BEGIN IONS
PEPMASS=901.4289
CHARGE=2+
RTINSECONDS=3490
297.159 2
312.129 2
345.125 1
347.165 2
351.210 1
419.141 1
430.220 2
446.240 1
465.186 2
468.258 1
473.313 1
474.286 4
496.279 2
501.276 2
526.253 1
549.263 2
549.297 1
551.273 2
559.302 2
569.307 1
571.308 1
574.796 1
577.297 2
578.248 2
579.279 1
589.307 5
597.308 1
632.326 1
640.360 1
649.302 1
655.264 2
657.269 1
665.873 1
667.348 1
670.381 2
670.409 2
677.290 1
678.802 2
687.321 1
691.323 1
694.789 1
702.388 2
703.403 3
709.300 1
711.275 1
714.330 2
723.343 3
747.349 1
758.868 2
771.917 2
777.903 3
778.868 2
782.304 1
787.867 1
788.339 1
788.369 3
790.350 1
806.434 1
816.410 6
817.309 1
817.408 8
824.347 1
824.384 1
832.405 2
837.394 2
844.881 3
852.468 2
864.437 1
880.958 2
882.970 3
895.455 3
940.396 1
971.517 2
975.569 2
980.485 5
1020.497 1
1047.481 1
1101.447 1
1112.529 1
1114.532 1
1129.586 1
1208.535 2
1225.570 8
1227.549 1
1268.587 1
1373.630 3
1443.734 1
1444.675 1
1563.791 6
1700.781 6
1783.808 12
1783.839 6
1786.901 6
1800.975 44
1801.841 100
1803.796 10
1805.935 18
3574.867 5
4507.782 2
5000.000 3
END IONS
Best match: LNMAFNMYDIDKNGR
Probability: 90%
Could also be: -
Mass error: +8.1 ppm; Share of listed intensity explained: 37%; Backbone bonds with an ion: 10 of 14; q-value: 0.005
Explained peaks: b4+ = 430.220 | y4+ = 474.286 | y5+ = 589.307 | b6+ = 691.323 | y6+ = 702.388 | y13-H2O++ = 778.868 | y13++ = 787.867 | y7+ = 817.408 | y14++ = 844.881 | y8+ = 980.485 | y10-NH3+ = 1208.535 | y10+ = 1225.570 | prec+ = 1801.841

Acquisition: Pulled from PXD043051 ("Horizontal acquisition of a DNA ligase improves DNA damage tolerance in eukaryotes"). Species of origin: Adineta vaga. Recorded for this sample: material: whole animal soluble protein extract. The proteins were cleaved with trypsin. Spectra were acquired on timsTOF Pro.